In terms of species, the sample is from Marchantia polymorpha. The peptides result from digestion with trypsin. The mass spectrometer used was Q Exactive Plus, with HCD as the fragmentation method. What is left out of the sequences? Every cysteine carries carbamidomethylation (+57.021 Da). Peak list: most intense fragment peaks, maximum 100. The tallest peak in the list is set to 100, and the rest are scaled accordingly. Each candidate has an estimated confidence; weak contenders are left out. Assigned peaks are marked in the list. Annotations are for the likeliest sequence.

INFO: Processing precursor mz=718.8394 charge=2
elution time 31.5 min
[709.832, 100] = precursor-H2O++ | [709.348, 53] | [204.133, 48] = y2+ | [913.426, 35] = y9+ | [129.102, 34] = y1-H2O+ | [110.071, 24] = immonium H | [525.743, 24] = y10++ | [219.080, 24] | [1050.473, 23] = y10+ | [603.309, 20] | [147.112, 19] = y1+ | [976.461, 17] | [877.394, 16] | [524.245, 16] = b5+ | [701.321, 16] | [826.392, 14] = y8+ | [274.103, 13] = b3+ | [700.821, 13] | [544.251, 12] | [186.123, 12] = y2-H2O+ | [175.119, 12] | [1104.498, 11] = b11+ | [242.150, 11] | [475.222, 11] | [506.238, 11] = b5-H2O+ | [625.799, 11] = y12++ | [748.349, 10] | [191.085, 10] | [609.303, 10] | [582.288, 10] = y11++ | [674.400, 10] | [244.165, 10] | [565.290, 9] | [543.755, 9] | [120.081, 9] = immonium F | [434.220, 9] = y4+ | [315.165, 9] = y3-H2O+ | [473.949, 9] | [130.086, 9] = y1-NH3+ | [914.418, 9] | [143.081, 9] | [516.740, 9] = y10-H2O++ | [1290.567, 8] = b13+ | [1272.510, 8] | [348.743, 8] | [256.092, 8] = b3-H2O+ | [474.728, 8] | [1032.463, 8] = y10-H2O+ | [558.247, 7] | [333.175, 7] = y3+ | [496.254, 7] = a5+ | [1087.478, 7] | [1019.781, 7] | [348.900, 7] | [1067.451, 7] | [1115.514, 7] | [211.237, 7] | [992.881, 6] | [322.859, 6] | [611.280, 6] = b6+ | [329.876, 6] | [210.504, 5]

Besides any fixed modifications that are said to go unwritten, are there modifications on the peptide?
No, none.

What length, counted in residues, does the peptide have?
Its length is 14 residues.

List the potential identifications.
EGSLHSASSFTEGK
How sure: 0.99